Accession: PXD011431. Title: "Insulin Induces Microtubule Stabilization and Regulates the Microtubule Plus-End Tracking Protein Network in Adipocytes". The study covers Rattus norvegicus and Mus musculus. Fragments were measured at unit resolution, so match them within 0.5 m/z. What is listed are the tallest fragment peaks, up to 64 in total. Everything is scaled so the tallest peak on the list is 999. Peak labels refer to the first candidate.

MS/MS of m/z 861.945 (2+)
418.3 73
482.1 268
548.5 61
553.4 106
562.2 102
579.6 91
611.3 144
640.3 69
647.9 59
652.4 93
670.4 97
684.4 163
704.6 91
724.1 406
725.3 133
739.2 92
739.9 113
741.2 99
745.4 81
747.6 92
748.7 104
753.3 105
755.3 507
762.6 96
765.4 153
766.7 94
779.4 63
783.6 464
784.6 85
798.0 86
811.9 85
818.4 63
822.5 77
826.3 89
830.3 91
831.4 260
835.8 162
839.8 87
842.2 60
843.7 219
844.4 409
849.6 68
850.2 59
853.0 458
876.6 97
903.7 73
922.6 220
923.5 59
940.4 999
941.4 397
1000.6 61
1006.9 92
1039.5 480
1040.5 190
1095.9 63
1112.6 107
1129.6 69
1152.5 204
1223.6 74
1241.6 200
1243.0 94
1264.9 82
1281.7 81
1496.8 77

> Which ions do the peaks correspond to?
482.1: y4 | 611.3: y5 +E | 724.1: y6 +L | 940.4: y8 +SE | 1039.5: y9 +V | 1152.5: y10 +L | 1281.7: y11 +E | 1496.8: y13 +SQ | 684.4: b6 | 783.6: b7 +V | 1112.6: b10 +SEL | 1241.6: b11 +E | 418.3: y7-H2O²⁺ | 553.4: b5-H2O | 765.4: b7-H2O | 1223.6: b11-H2O | 853.0: precursor-H2O²⁺ | 784.6: b7+i | 941.4: y8+i | 1040.5: y9+i

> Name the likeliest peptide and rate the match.
LLSQELVSELESTM(+15.99)K [high, 99%]

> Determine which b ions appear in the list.
b6, b7, b10 and b11.

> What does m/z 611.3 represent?
At m/z 611.3 the ion is y5, which denotes the last 5 residues (ESTMK), charge 1+.

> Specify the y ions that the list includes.
y4, y5, y6, y8, y9, y10, y11 and y13.